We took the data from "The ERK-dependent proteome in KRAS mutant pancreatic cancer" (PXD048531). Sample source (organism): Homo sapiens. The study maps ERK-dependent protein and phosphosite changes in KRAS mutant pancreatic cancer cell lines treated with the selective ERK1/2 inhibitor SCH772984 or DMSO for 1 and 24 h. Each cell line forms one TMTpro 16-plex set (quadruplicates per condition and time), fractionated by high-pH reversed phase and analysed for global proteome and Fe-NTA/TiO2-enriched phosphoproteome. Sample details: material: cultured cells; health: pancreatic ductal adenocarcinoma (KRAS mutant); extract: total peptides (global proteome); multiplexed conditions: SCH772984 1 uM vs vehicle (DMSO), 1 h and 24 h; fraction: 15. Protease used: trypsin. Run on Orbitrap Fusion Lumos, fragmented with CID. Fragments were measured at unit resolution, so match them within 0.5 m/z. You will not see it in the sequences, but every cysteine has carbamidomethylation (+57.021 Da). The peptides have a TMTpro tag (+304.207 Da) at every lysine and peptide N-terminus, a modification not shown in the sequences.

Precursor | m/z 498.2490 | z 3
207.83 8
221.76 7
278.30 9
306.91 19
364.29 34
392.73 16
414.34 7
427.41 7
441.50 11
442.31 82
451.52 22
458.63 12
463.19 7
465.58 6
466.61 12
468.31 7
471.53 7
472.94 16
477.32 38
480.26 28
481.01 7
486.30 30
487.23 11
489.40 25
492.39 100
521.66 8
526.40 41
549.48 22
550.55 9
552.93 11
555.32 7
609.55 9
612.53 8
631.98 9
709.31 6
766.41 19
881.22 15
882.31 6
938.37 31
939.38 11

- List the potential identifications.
  HIGDGCCLTR, probability 99%

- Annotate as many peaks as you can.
  221.76 (b1++) | 278.30 (b2++) | 306.91 (b3++) | 364.29 (b4++) | 392.73 (b5++) | 414.34 (a1) | 441.50 (y7++) | 442.31 (b1) | 472.94 (b6++) | 492.39 (prec-H2O+++) | 526.40 (y9++) | 549.48 (y4) | 550.55 (y4 M+1) | 552.93 (b7++) | 555.32 (b2) | 609.55 (b8++) | 612.53 (b3) | 709.31 (y5) | 766.41 (y6) | 881.22 (y7) | 882.31 (y7 M+1) | 938.37 (y8) | 939.38 (y8 M+1)